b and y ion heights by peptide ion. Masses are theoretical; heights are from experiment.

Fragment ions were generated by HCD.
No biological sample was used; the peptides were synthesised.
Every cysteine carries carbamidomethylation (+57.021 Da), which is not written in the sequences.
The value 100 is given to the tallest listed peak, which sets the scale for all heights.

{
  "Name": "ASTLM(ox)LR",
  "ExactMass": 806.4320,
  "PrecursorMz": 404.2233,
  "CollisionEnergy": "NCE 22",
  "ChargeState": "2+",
  "ms2": [[159.076, 36.3, "b2"], [175.119, 7.7, "y1"], [260.124, 4.4, "b3"], [274.665, 13.2, "y4^2+"], [288.203, 17.6, "y2"], [325.189, 53.9, "y5^2+"], [368.705, 20.9, "y6^2+"], [435.238, 59.3, "y3"], [548.323, 63.7, "y4"], [649.370, 100.0, "y5"], [736.402, 26.4, "y6"]]
}

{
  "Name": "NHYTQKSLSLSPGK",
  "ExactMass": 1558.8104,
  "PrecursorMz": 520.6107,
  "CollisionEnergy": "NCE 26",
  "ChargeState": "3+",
  "ms2": [[147.113, 23.3, "y1"], [204.134, 10.0, "y2"], [252.109, 83.3, "b2"], [301.187, 66.7, "y3"], [386.690, 6.7, "b6^2+"], [388.219, 26.7, "y4"], [415.172, 23.3, "b3"], [430.206, 33.3, "b7^2+"], [458.777, 10.0, "y9^2+"], [486.749, 23.3, "b8^2+"], [501.303, 20.0, "y5"], [516.220, 13.3, "b4"], [522.806, 3.3, "y10^2+"], [530.265, 6.7, "b9^2+"], [573.330, 26.7, "y11^2+"], [586.807, 6.7, "b10^2+"], [588.335, 90.0, "y6"], [630.323, 13.3, "b11^2+"], [644.279, 26.7, "b5"], [654.862, 100.0, "y12^2+"], [701.419, 36.7, "y7"], [707.360, 10.0, "b13^2+"], [772.374, 13.3, "b6"], [788.451, 50.0, "y8"], [916.546, 6.7, "y9"]]
}

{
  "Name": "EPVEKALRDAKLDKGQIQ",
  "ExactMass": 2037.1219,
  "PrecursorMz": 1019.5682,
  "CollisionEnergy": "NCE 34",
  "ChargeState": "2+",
  "ms2": [[147.076, 37.3, "y1"], [260.160, 29.3, "y2"], [573.336, 76.0, "y5"], [688.362, 46.7, "y6"], [797.452, 30.7, "b14^2+"], [889.992, 100.0, "b16^2+"], [923.531, 21.3, "b8"], [946.534, 88.0, "b17^2+"], [955.047, 49.3, "y17^2+"], [1038.558, 44.0, "b9"], [1109.595, 33.3, "b10"], [1455.828, 24.0, "y13"], [1465.801, 90.7, "b13"], [1593.896, 30.7, "b14"], [1650.917, 26.7, "b15"]]
}

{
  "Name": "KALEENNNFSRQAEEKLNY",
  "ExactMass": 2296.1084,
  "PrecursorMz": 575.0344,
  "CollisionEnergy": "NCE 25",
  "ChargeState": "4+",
  "ms2": [[182.081, 23.0, "y1"], [200.139, 3.0, "b2"], [296.124, 3.0, "y2"], [313.223, 11.0, "b3"], [343.179, 2.0, "b6^2+"], [400.201, 10.0, "b7^2+"], [409.208, 1.0, "y3"], [435.218, 2.0, "b11^3+"], [442.266, 12.0, "b4"], [457.222, 17.0, "b8^2+"], [462.233, 4.0, "y11^3+"], [500.248, 4.0, "y12^3+"], [530.757, 6.0, "b9^2+"], [537.303, 4.0, "y4"], [575.796, 15.0, "y9^2+"], [619.312, 100.0, "y10^2+"], [652.323, 1.0, "b11^2+"], [666.346, 15.0, "y5"], [668.004, 1.0, "b17^3+"], [685.352, 16.0, "b6"], [692.846, 91.0, "y11^2+"], [706.019, 5.0, "b18^3+"], [716.352, 4.0, "b12^2+"], [723.678, 1.0, "y18^3+"], [749.868, 34.0, "y12^2+"], [751.871, 3.0, "b13^2+"], [795.388, 9.0, "y6"], [799.394, 16.0, "b7"], [806.889, 8.0, "y13^2+"], [863.911, 4.0, "y14^2+"], [866.425, 3.0, "y7"], [880.914, 2.0, "b15^2+"], [913.437, 8.0, "b8"]]
}

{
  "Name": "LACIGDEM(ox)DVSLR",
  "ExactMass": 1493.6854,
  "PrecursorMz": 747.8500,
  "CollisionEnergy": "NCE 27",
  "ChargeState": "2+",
  "ms2": [[175.119, 5.0, "y1"], [185.128, 7.0, "b2"], [288.203, 3.0, "y2"], [345.159, 59.0, "b3"], [375.235, 18.0, "y3"], [458.243, 5.0, "b4"], [474.303, 6.0, "y4"], [515.265, 2.0, "b5"], [575.774, 8.0, "y10^2+"], [589.330, 4.0, "y5"], [630.292, 2.0, "b6"], [655.789, 43.0, "y11^2+"], [691.308, 6.0, "y12^2+"], [736.366, 7.0, "y6"], [865.408, 12.0, "y7"], [980.435, 14.0, "y8"], [1021.396, 1.0, "b9"], [1037.457, 100.0, "y9"], [1120.465, 2.0, "b10"], [1150.541, 31.0, "y10"], [1310.572, 7.0, "y11"], [1381.609, 2.0, "y12"]]
}

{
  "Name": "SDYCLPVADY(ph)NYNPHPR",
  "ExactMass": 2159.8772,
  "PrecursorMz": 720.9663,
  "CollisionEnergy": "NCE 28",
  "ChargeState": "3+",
  "ms2": [[175.119, 2.0, "y1"], [203.066, 6.0, "b2"], [253.645, 1.0, "y4^2+"], [272.172, 16.0, "y2"], [366.130, 8.0, "b3"], [409.231, 1.0, "y3"], [506.283, 19.0, "y4"], [526.160, 11.0, "b4"], [620.326, 9.0, "y5"], [639.244, 5.0, "b5"], [663.767, 15.0, "y10^2+"], [713.301, 7.0, "y11^2+"], [761.827, 100.0, "y12^2+"], [783.390, 2.0, "y6"], [818.369, 20.0, "y13^2+"], [897.433, 6.0, "y7"], [898.385, 5.0, "y14^2+"], [979.916, 2.0, "y15^2+"], [1140.462, 5.0, "y8"], [1255.489, 7.0, "y9"], [1326.526, 10.0, "y10"], [1522.647, 2.0, "y12"]]
}

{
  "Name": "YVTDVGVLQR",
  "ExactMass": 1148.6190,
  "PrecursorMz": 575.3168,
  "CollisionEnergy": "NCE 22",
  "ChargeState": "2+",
  "ms2": [[175.119, 8.0, "y1"], [263.139, 52.0, "b2"], [303.178, 5.0, "y2"], [336.214, 1.0, "y6^2+"], [364.187, 9.0, "b3"], [416.262, 11.0, "y3"], [444.251, 12.0, "y8^2+"], [479.214, 15.0, "b4"], [493.785, 2.0, "y9^2+"], [515.330, 6.0, "y4"], [572.352, 59.0, "y5"], [578.282, 17.0, "b5"], [635.304, 3.0, "b6"], [671.420, 28.0, "y6"], [734.372, 4.0, "b7"], [786.447, 22.0, "y7"], [847.456, 2.0, "b8"], [887.495, 100.0, "y8"], [975.515, 2.0, "b9"], [986.563, 3.0, "y9"]]
}

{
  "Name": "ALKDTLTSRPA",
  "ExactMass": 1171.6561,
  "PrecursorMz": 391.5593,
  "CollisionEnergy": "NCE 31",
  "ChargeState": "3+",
  "ms2": [[185.128, 7.0, "b2"], [187.108, 15.0, "y2"], [266.148, 4.0, "y5^2+"], [313.223, 2.0, "b3"], [343.209, 6.0, "y3"], [373.214, 1.0, "y7^2+"], [428.250, 7.0, "b4"], [430.241, 52.0, "y4"], [494.775, 5.0, "y9^2+"], [529.298, 30.0, "b5"], [531.289, 100.0, "y5"], [542.311, 2.0, "b10^2+"], [642.382, 4.0, "b6"], [644.373, 3.0, "y6"], [745.420, 3.0, "y7"], [860.447, 4.0, "y8"]]
}

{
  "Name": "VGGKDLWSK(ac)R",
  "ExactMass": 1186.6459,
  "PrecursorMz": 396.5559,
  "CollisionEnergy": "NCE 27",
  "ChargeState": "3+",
  "ms2": [[157.097, 3.0, "b2"], [175.119, 5.0, "y1"], [216.632, 1.0, "y3^2+"], [345.224, 5.0, "y2"], [432.257, 42.0, "y3"], [457.241, 2.0, "b5"], [487.775, 9.0, "y7^2+"], [507.274, 1.0, "b9^2+"], [516.285, 10.0, "y8^2+"], [544.796, 100.0, "y9^2+"], [570.325, 5.0, "b6"], [618.336, 30.0, "y4"], [731.420, 15.0, "y5"], [846.447, 25.0, "y6"]]
}

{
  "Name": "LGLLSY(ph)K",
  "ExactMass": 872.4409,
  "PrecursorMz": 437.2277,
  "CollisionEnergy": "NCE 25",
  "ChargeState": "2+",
  "ms2": [[147.113, 2.0, "y1"], [171.113, 22.0, "b2"], [284.197, 30.0, "b3"], [295.633, 1.0, "y4^2+"], [352.175, 13.0, "y5^2+"], [390.142, 10.0, "y2"], [397.281, 2.0, "b4"], [477.174, 77.0, "y3"], [590.259, 90.0, "y4"], [703.343, 35.0, "y5"], [760.364, 100.0, "y6"]]
}